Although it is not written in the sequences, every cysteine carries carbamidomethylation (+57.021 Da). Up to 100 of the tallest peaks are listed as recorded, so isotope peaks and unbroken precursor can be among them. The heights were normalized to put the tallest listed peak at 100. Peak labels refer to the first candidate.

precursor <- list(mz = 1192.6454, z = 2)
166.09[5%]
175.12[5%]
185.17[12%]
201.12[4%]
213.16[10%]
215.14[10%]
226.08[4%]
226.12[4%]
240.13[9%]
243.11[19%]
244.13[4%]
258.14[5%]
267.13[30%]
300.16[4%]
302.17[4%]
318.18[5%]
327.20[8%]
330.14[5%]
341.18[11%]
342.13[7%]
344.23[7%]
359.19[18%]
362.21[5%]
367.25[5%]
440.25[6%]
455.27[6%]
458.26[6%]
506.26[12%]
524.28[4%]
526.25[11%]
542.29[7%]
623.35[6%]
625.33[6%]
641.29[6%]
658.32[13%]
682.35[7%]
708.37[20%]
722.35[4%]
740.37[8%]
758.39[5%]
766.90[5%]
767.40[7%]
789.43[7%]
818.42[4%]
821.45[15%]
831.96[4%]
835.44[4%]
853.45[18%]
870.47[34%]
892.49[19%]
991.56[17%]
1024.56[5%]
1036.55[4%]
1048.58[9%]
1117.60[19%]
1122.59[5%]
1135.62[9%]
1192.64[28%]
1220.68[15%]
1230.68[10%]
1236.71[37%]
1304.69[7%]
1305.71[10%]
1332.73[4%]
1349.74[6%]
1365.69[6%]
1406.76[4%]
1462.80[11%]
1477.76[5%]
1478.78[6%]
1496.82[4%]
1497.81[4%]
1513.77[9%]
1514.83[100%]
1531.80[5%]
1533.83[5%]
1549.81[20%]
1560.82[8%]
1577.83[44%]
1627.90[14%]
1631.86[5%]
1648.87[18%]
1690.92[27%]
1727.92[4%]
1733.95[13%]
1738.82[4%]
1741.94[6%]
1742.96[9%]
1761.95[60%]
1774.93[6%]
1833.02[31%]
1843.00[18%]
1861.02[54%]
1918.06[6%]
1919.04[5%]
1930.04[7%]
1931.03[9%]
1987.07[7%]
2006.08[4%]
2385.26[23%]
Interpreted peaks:
| m/z | ion |
|---|---|
| 166.09 | y(1) |
| 267.13 | y(2) |
| 1304.69 | y(12) |
| 1514.83 | y(14) |
| 1627.90 | y(15) |
| 1741.94 | y(16) |
| 1843.00 | y(17) |
| 1930.04 | y(18) |
| 213.16 | b(2) |
| 327.20 | b(3) |
| 542.29 | b(5) |
| 870.47 | b(8) |
| 1236.71 | b(11) |
| 1462.80 | b(13) |
| 1577.83 | b(14) |
| 789.43 | b(14)^2+ |
| 1690.92 | b(15) |
| 1761.95 | b(16) |
| 1861.02 | b(17) |
| 1918.06 | b(18) |
| 362.21 | y(3)-H2O |
| 506.26 | y(5)-H2O |
| 1496.82 | y(14)-H2O |
| 625.33 | b(6)-H2O |
| 853.45 | b(8)-NH3 |
| 1560.82 | b(14)-NH3 |
| 1987.07 | b(19)-H2O |
| 185.17 | a(2) |
| 1733.95 | a(16) |
| 1833.02 | a(17) |
| 1192.64 | precursor^2+ |
| 201.12 | SL internal |
| 215.14 | LT internal |
| 226.12 | VGS-H2O internal |
| 240.13 | GSL-H2O internal |
| 243.11 | NQ internal |
| 244.13 | VGS internal |
| 258.14 | GSL internal |
| 300.16 | DIA internal |
| 302.17 | SLT internal |
| 330.14 | NQS internal |
| 342.13 | PED internal |
| 359.19 | GSLT internal |
| 367.25 | PLR internal |
| 526.25 | PEDIA internal |
| 708.37 | PLRPED internal |
| 1742.96 | y(16) 13C |
| 1919.04 | b(18) 13C |
| 1931.03 | y(18) 13C |
Candidate: LVNQSTNLPLRPEDIAVGSLTF
Est. probability: 99%
Competing matches: none found
Formula: C106H174N28O34; Theoretical neutral mass: 2383.2747 Da; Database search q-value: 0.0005; Protein's organism: Streptomyces rimosus; Precursor neutral mass: 2383.276 Da; Cleavage: one end was not made by the enzyme

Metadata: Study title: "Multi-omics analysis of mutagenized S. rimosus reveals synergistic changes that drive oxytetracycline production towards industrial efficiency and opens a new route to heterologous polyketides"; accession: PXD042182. Biological source: Streptomyces rimosus subsp. rimosus. Enzymatic digestion was performed using trypsin. The mass spectrometer used for acquisition was Q Exactive HF. Where isotope peaks gave a fragment's charge, it was converted to its singly charged m/z.